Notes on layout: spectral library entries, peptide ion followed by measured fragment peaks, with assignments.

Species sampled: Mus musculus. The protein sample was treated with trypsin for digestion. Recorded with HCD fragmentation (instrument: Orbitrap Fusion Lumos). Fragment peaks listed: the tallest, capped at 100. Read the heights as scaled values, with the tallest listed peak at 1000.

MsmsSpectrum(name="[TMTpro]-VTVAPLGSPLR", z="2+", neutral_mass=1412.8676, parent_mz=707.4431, mz=[101.071,110.071,115.087,120.081,136.076,139.643,139.749,139.860,139.867,158.092,158.964,175.119,178.053,178.260,183.150,184.074,198.124,210.026,211.145,217.133,226.119,230.171,232.177,235.120,240.098,245.129,248.196,268.166,271.177,276.135,304.231,305.160,305.215,322.188,323.226,325.224,337.187,355.197,368.230,373.732,376.288,385.257,386.747,388.290,404.284,409.250,423.237,451.320,455.262,461.304,472.288,503.352,505.331,529.312,552.279,576.404,586.388,604.401,631.409,647.442,675.438,679.418,685.428,692.433,698.440,698.888,722.424,739.448,745.461,746.454,793.459,810.486,816.494,885.573,889.862,908.452,909.554,911.460,942.589,963.560,1009.524,1010.610,1029.633,1109.678,1166.705,1184.732,1213.730,1215.728,1238.726,1239.750,1241.754,1253.728,1255.768,1256.763,1257.766,1283.745,1284.762,1285.740,1287.766,1289.630], rel_int=[26,53,75,93,29,24,32,31,24,55,22,338,32,206,58,24,28,55,62,22,83,243,46,24,25,36,22,35,26,26,22,36,229,25,166,24,28,36,225,26,214,71,23,58,478,24,22,99,24,29,26,57,161,52,24,34,41,164,25,22,341,48,43,53,89,28,97,240,24,26,66,196,55,35,25,35,147,56,31,29,34,472,92,98,25,221,25,21,42,101,108,347,246,945,1000,24,65,51,61,44], label=["","","","","","","","","","y1-NH3","","y1","","","","","","","","","","","","","","","","internal VAP","y2-NH3","","","","intact tag","","","","","internal PLGS","y3-NH3","","a1","y3","","","b1","","","","y4-NH3","","y4","","b2","y5","","a3","b3-H2O","b3","","a4","b4","","","","parent-H2O^2+","","y7-NH3","y7","","","y8-NH3","y8","","b6","","","y9","","b7","","","y10","b8","","","","","","","","","","","","","","","","",""])
Certainty: 99%

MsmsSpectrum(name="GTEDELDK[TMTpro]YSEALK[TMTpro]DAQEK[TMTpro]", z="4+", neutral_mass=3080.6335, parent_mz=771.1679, mz=[102.055,113.071,136.076,141.066,159.077,178.261,199.072,213.087,217.082,227.067,230.171,231.098,233.180,242.114,245.077,270.109,288.119,305.215,328.114,338.099,340.152,345.708,346.125,356.109,358.161,367.125,374.120,385.136,387.286,388.289,403.147,405.315,451.321,461.305,471.209,496.169,514.180,531.259,532.189,540.263,548.337,562.353,565.363,566.347,568.378,576.331,580.364,587.800,596.372,596.806,617.429,627.263,661.422,663.898,682.391,682.893,683.405,691.397,708.423,711.399,720.441,732.458,755.456,755.960,774.789,779.460,780.473,790.467,798.436,811.481,813.132,820.481,824.489,829.967,833.508,850.829,854.991,861.503,863.496,863.997,893.841,894.488,905.494,927.476,932.185,936.526,945.529,948.534,998.512,1034.535,1083.624,1111.604,1140.629,1171.667,1192.596,1566.844,1569.862,1571.882,1572.870,1734.927], rel_int=[175,86,187,219,165,313,63,53,129,145,419,89,53,52,390,218,107,665,61,53,67,64,113,131,68,57,88,154,50,1000,147,107,755,112,66,142,154,77,122,54,494,63,56,74,58,134,495,87,75,55,64,78,271,326,84,85,127,136,311,156,333,133,54,484,176,475,96,107,56,61,352,306,68,87,76,156,63,59,72,757,56,370,102,55,77,73,397,141,60,56,92,125,56,51,65,56,73,71,128,53], label=["imm E","","imm Y","b2-H2O","b2","","internal SE-H2O","internal TE-H2O","internal SE","internal ED-H2O","","internal TE","","","internal ED","b3-H2O","b3","intact tag","internal TED-H2O","","internal DEL-H2O","y3-H2O^2+","internal TED","internal EDE-H2O","internal DEL","","internal EDE","b4-H2O","","","b4","","y1","","","","b5-H2O","","b5","","internal DK[TMTpro]","y2-H2O","","","internal K[TMTpro]Y-CO","y10^3+","y2","b8-H2O^2+","internal K[TMTpro]Y","b8^2+","internal ALK[TMTpro]","b6-H2O","internal LDK[TMTpro]","y6^2+","","","internal K[TMTpro]YS","y3-NH3","y3","internal DK[TMTpro]Y","y7^2+","internal ALK[TMTpro]D","","y8^2+","y12^3+","y4","","internal ELDK[TMTpro]","internal DK[TMTpro]YS","y9-H2O^2+","y13^3+","y9^2+","internal LDK[TMTpro]Y","","","y14^3+","y10-H2O^2+","","","y10^2+","y15^3+","y5","","","y16^3+","y11-H2O^2+","y11^2+","","","","","","","","b8","","","","",""])
Certainty: 99%

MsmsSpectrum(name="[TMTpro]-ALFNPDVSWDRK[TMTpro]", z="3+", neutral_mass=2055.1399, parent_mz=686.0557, mz=[105.612,110.072,120.081,159.092,175.119,178.256,213.087,221.085,230.171,262.119,304.215,323.226,348.257,355.071,357.068,359.030,361.027,376.252,388.289,429.089,431.088,450.297,451.293,451.325,461.341,473.255,489.337,498.285,547.819,580.364,590.396,607.423,608.413,636.406,653.860,662.328,676.342,680.051,702.369,705.424,706.437,710.880,714.407,722.452,727.433,728.435,749.924,750.449,784.416,803.425,812.429,840.958,876.477,891.506,905.486,908.538,913.999,920.492,933.495,937.506,938.509,941.507,948.512,950.018,950.519,962.530,964.015,964.518,978.538,995.562,1061.599,1094.632,1149.587,1150.590,1209.658,1263.630,1264.633,1289.686,1306.712,1403.729,1410.706,1411.698,1420.756,1449.733,1466.726,1467.725,1523.791,1524.786,1567.825,1595.830,1669.865,1670.866,1680.908,1724.879,1726.881,1735.878,1741.904,1743.908,1769.902,1771.902], rel_int=[21,23,74,34,18,16,43,17,154,16,171,43,44,30,36,48,64,196,62,20,36,34,22,105,20,18,178,17,397,36,34,85,29,131,66,35,17,29,19,55,33,29,21,41,17,20,31,249,58,22,108,98,51,26,21,18,79,16,17,81,125,114,82,569,1000,189,38,51,47,61,28,83,34,53,24,20,24,26,209,17,17,26,76,33,17,35,21,31,67,17,23,35,24,32,43,26,181,230,31,44], label=["","","imm F","imm W","","","internal PD","","","internal FN","y2^2+","","a1","","","","","b1","","","","","","y1","a2","","b2","y5^2+","y6^2+","","y2-NH3","y2","a3","b3","y8^2+","","","parent-H2O^3+","y9-NH3^2+","y3-NH3","","y9^2+","","y3","","","","b4","y10^2+","b11^2+","","y11^2+","","y4-NH3","","y4","","","","","","","","","","b6","","","y5-NH3","y5","b7","y6","","","y7","","","y8-NH3","y8","y9-NH3","","","y9","b10","","","","","y10","","","","y11","","","","","","",""])
Certainty: 99%